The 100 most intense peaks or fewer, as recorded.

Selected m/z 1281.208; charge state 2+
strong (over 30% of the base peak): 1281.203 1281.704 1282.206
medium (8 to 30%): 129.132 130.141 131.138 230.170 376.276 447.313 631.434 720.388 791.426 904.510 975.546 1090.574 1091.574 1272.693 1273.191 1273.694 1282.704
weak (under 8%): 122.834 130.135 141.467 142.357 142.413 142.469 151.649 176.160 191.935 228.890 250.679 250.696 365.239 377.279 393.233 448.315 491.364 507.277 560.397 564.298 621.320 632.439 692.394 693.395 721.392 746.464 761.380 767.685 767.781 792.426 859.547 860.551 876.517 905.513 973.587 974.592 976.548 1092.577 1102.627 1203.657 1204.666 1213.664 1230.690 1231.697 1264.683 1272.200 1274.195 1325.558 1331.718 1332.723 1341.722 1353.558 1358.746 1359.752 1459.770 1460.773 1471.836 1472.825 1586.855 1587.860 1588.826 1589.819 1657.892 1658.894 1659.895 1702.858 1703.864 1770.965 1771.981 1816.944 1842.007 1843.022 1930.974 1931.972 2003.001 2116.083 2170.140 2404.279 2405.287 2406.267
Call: [+229.1629]-YNGGVALADLQQENLDALAK[+229.1629]
Probability: 99%
Formula: C107[13C]8H187N27[15N]2O36 | Bonds covered: 19 of 19 | Species: Lacticaseibacillus rhamnosus | Observed mass: 2560.401 Da | Order taken from the database: none
Annotated peaks:
376.276,y1
447.313,y2
560.397,y3
631.434,y4
746.464,y5
859.547,y6
973.587,y7
1102.627,y8
1230.690,y9
1358.746,y10
1471.836,y11
1586.855,y12
1657.892,y13
1770.965,y14
1842.007,y15
393.233,b1
507.277,b2
564.298,b3
621.320,b4
720.388,b5
791.426,b6
904.510,b7
975.546,b8
1090.574,b9
1203.657,b10
1331.718,b11
1459.770,b12
1588.826,b13
1702.858,b14
1930.974,b16
1213.664,y9-17
1341.722,y10-17
365.239,a1
692.394,a5
876.517,a7
1272.200,precursor-18^2+
1272.693,precursor-17^2+
1281.203,precursor^2+
230.170,intact tag
129.132,reporter
130.135,reporter
130.141,reporter
131.138,reporter
377.279,y1 isotope
448.315,y2 isotope
632.439,y4 isotope
693.395,a5 isotope
721.392,b5 isotope
792.426,b6 isotope
860.551,y6 isotope
905.513,b7 isotope
974.592,y7 isotope
976.548,b8 isotope
1091.574,b9 isotope
1092.577,b9 2nd isotope
1204.666,b10 isotope
1231.697,y9 isotope
1273.191,precursor-17^2+ isotope
1273.694,precursor-17^2+ 2nd isotope
1274.195,precursor-17^2+ 3rd isotope
1281.704,precursor^2+ isotope
1282.206,precursor^2+ 2nd isotope
1282.704,precursor^2+ 3rd isotope
1332.723,b11 isotope
1359.752,y10 isotope
1460.773,b12 isotope
1587.860,y12 isotope
1589.819,b13 isotope
1658.894,y13 isotope
1659.895,y13 2nd isotope
1703.864,b14 isotope
1771.981,y14 isotope
1843.022,y15 isotope
1931.972,b16 isotope

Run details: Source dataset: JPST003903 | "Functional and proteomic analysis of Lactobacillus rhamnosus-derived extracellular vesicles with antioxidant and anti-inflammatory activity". The sample comes from Lacticaseibacillus rhamnosus. Recorded for this sample: strain: BS-Pro-8 (KCTC 15876BP); material: bacterial vesicles (extracellular vesicles and cell-derived vesicles, pooled); method: TMT 6-plex, nano-LC C18, Orbitrap Exploris 480; tmt channels: extracellular vesicles and cell-derived vesicles. Digest: trypsin. The fragmentation method was HCD.